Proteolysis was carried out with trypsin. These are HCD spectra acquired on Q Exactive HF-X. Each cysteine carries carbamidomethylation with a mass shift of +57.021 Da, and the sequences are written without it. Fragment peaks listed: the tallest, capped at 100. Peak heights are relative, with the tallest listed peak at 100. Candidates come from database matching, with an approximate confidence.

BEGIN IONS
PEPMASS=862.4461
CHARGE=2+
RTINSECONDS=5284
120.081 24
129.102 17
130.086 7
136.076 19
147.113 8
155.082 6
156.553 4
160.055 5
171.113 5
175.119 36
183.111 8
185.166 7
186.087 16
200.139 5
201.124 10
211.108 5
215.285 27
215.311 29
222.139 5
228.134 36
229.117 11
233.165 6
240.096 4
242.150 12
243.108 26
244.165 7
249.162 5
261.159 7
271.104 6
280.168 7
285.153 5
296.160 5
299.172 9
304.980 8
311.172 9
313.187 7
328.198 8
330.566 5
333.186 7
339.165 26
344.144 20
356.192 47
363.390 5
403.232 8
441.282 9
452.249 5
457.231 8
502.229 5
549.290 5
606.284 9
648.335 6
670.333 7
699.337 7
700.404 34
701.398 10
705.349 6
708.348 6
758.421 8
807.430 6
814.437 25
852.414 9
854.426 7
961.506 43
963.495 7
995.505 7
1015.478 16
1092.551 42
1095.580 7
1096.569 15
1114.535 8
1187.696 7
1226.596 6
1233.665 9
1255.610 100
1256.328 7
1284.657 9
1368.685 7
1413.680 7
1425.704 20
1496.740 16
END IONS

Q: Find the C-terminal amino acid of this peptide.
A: Arginine, R.

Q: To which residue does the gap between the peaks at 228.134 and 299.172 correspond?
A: The distance between the peaks is 71.038, which fits the residue mass of alanine (A), 71.037.

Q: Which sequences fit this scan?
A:
1. INAGIYMFNPSILDR 0.99

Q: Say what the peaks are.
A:
- 1255.610: y10
- 356.192: b4
- 961.506: y8
- 1092.551: y9
- 175.119: y1
- 228.134: b2
- 700.404: y6
- 339.165: b4-NH3
- 243.108: internal NAG
- 814.437: y7
- 120.081: imm F
- 1425.704: y12
- 136.076: imm Y
- 186.087: internal NA
- 1496.740: y13
- 242.150: internal AGI
- 229.117: internal LD
- 201.124: internal SI
- 299.172: b3
- 328.198: a4
- 183.111: internal SI-H2O
- 403.232: y3
- 1368.685: y11
- 200.139: a2
- 452.249: b5-NH3
- 211.108: b2-NH3
- 171.113: internal GI

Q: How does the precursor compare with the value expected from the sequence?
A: The m/z should be 862.4454 in theory, so the error is +0.8 ppm.

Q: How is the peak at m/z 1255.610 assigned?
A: m/z 1255.610 represents y10, namely the last 10 residues (YMFNPSILDR), charge 1+.

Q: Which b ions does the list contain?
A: b2, b3 and b4.